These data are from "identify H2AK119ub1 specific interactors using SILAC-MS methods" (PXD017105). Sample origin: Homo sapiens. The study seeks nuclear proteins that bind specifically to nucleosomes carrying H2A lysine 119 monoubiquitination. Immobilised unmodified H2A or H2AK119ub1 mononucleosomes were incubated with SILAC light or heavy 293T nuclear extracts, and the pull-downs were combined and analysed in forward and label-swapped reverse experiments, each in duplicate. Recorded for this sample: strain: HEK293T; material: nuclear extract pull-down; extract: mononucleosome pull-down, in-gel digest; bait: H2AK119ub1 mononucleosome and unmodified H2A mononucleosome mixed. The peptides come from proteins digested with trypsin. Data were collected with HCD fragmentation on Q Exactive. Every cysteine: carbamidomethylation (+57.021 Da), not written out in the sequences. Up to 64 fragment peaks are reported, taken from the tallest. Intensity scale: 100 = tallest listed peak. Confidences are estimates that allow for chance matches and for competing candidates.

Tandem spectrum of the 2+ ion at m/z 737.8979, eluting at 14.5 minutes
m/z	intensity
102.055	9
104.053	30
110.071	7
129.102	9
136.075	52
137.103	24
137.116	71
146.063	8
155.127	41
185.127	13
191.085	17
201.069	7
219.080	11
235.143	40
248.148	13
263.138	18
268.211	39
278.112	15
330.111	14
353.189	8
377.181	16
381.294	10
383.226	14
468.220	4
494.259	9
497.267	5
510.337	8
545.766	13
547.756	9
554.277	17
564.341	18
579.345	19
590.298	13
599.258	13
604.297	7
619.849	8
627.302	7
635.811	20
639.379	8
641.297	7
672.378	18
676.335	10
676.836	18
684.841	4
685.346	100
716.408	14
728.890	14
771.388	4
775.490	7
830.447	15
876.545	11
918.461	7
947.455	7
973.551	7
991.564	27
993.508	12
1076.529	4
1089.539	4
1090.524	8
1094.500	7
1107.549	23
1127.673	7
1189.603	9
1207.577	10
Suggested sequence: MSEK[+8.0142]DTK[+8.0142]EEILK[+8.0142] (confidence 0.99)
Monoisotopic mass: 1473.7811 Da | Precursor error: +0.1 ppm | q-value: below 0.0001
Peak identities: 137.116: y1-H2O+; 155.127: y1+; 268.211: y2+; 104.053: imm M; 991.564: y8+; 564.341: y9++; 672.378: y11++; 191.085: a2+; 330.111: b3-H2O+; 728.890: prec-H2O++; 599.258: b5+; 876.545: y7+; 219.080: b2+; 1207.577: b10+; 381.294: y3+; 102.055: imm E; 547.756: b9++; 353.189: int SEK[+8.0142]; 639.379: y5+; 510.337: y4+; 947.455: b8-H2O+; 201.069: b2-H2O+; 604.297: b10++; 1094.500: b9+; 775.490: y6+; 973.551: y8-H2O+; 1127.673: y9+; 468.220: int SEK[+8.0142]D